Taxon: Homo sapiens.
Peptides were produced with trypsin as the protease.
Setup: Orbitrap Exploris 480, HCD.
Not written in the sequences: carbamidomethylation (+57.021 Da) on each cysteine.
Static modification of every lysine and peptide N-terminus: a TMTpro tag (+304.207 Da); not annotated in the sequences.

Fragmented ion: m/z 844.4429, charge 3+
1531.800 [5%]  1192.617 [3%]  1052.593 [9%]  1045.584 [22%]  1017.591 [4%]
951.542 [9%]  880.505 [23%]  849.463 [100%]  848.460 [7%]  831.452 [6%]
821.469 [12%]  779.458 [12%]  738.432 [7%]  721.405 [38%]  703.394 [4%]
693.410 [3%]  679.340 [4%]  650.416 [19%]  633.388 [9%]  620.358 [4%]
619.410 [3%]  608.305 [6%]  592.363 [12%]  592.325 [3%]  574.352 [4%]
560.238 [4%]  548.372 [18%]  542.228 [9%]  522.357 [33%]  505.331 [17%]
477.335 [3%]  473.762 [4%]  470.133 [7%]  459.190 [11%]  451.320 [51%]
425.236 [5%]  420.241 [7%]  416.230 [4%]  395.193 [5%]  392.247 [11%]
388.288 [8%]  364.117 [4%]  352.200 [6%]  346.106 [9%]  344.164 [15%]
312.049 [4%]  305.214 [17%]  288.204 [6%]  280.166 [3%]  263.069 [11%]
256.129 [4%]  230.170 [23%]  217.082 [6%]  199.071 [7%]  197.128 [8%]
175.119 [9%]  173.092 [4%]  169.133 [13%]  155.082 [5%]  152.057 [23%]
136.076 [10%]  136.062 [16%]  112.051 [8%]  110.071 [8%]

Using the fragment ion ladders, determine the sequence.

The neutral mass is 2530.307 Da for the 3+ precursor at m/z 844.4429.

The y-ion series, read from the C-terminus, with a start of 19.018 (water plus a proton):
y1 451.320: +432.302 = K(+304.21)
y2 522.357: +71.037 = A
y3 650.416: +128.059 = Q
y4 779.458: +129.042 = E
y5 880.505: +101.047 = T
y6 951.542: +71.037 = A
y7 1052.593: +101.051 = T
The last y ion falls 1478.72 short of MH+, which corresponds to an unassigned stretch

From a start of one proton (1.007), the b ions read from the N-terminal end:
b1 392.247: +391.240 = S with the terminal +304.21
b2 505.331: +113.084 = L/I
b3 592.363: +87.032 = S
b4 721.405: +129.042 = E
b5 849.463: +128.058 = Q
b7 1045.584: +196.121 = a gap (could be P + V, in either order)
b8 1192.617: +147.033 = M(+15.99)

From b 1192.617, y 1052.593 and the neutral mass: 287.11 = a gap (could be T + W, in either order)

These singly charged ions give only part of the sequence: SLSEQ<gap 196.121>M[Oxidation]<gap 287.11>TATEQAK. Leu and Ile weigh the same, so both are written L.

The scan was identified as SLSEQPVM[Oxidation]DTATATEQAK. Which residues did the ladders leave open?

Gap 196.121 -> PV (196.121)
Gap 287.11 -> DTA (287.112)
The peptide's calculated mass is 2530.308 Da.

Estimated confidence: 99%
Assignments:
155.082	internal TA-H2O
169.133	internal PV-CO
173.092	internal TA
197.128	internal PV
199.071	internal SE-H2O
217.082	internal SE
263.069	internal M[Oxidation]D
305.214	cleaved tag
344.164	internal PVM[Oxidation]
346.106	internal M[Oxidation]DT-H2O
364.117	internal M[Oxidation]DT
392.247	b(1)
451.320	y(1)
459.190	internal PVM[Oxidation]D
477.335	a(2)
505.331	b(2)
522.357	y(2)
560.238	internal PVM[Oxidation]DT
574.352	b(3)-H2O
592.363	b(3)
633.388	y(3)-NH3
650.416	y(3)
693.410	a(4)
703.394	b(4)-H2O
721.405	b(4)
779.458	y(4)
821.469	a(5)
831.452	b(5)-H2O
849.463	b(5)
880.505	y(5)
951.542	y(6)
1017.591	a(7)
1045.584	b(7)
1052.593	y(7)
1192.617	b(8)